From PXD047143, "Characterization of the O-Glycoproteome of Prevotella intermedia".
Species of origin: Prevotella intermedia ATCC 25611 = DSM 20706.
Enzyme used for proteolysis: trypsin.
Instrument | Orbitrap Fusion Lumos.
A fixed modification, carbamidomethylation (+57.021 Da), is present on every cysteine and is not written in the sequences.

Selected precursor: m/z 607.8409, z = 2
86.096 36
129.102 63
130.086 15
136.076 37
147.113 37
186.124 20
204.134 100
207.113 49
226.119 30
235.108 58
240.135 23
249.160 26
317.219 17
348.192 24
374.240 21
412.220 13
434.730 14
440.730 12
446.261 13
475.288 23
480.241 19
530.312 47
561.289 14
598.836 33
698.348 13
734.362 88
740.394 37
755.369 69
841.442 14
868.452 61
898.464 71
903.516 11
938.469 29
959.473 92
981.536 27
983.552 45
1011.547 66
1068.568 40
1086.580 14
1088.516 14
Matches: no peptide assigned
Measured neutral mass: 1213.667 Da